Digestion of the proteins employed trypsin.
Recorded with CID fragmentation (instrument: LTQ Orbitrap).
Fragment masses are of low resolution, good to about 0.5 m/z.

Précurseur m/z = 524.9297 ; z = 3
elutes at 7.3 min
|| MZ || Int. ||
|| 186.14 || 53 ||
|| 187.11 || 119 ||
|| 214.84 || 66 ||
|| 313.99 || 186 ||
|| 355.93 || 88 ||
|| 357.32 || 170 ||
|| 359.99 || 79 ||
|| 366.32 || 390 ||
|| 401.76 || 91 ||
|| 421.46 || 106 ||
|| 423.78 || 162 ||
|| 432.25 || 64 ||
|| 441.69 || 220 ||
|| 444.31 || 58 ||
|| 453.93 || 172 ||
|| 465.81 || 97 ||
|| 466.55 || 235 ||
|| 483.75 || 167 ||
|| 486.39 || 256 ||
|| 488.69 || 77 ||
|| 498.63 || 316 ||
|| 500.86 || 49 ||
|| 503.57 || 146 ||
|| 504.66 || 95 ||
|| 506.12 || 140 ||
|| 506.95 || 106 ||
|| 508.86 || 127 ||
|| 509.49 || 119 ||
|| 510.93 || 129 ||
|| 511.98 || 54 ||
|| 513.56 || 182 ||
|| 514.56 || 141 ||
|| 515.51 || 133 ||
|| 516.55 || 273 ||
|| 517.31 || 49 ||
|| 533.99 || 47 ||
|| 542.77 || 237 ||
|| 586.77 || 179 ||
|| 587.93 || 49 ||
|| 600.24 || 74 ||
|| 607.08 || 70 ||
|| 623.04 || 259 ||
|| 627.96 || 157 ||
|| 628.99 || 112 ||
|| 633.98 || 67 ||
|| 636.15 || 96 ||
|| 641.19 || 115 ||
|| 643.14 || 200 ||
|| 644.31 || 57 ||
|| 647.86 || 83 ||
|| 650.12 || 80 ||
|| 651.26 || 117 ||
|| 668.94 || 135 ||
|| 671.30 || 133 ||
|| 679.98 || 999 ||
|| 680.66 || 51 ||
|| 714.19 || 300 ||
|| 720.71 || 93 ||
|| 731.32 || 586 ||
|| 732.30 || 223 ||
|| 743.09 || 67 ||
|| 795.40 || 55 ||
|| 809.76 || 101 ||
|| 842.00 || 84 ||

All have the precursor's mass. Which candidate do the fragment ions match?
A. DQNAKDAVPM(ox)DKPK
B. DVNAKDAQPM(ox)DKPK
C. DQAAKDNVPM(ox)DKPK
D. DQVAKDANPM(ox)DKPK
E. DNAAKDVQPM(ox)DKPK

Option B, DVNAKDAQPM(ox)DKPK.

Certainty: fairly high, 95%
Explained peaks: 731.32: y6, 366.32: y6++, 465.81: y8++, 623.04: y11++, 679.98: y12++, 214.84: b2, 643.14: b6, 714.19: b7 or b13++, 644.31: b6 isotope, 732.30: y6 isotope